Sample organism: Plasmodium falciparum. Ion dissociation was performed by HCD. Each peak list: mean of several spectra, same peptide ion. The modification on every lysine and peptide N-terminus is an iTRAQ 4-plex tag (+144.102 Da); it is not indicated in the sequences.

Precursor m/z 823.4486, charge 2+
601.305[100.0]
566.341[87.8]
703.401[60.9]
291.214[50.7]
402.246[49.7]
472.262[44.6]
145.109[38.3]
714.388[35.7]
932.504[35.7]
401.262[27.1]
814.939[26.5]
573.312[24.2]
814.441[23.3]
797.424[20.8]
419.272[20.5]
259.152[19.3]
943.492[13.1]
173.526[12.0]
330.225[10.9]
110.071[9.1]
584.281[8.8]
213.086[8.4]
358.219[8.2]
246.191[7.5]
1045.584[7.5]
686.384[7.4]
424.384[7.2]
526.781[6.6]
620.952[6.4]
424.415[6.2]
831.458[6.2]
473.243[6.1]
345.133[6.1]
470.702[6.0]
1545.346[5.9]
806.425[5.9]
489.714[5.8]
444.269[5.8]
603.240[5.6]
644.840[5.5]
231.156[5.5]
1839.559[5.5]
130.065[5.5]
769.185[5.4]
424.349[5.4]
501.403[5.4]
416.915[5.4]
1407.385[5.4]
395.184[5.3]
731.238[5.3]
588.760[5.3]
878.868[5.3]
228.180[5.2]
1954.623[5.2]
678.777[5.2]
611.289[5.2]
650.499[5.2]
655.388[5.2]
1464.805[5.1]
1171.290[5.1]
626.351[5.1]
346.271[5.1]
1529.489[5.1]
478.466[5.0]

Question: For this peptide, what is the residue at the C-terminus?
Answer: K, that is, lysine.

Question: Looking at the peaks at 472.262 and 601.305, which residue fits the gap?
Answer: Delta = 129.043; match: glutamate (E) (residue mass 129.043).

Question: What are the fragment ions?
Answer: 291.214 [y1] | 419.272 [y2] | 566.341 [y3] | 703.401 [y4] | 831.458 [y5] | 932.504 [y6] | 1045.584 [y7] | 644.840 [y9^2] | 259.152 [b1] | 358.219 [b2] | 472.262 [b3] | 601.305 [b4] | 714.388 [b5] | 943.492 [b7] | 401.262 [y2-H2O] | 402.246 [y2-NH3] | 584.281 [b4-NH3] | 797.424 [b6-H2O] | 231.156 [a1] | 330.225 [a2] | 444.269 [a3] | 573.312 [a4] | 686.384 [a5] | 814.441 [p-H2O^2] | 814.939 [p-NH3^2] | 110.071 [Imm-H] | 145.109 [whole tag]

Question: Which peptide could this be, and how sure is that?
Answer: NVNEITQHFQK
Match probability: 0.99

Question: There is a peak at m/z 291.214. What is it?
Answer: m/z 291.214, ion y1, the last residue (K), charge 1+.

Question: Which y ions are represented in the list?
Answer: y1, y2, y3, y4, y5, y6, y7 and y9.

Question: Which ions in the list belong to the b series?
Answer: b1, b2, b3, b4, b5 and b7.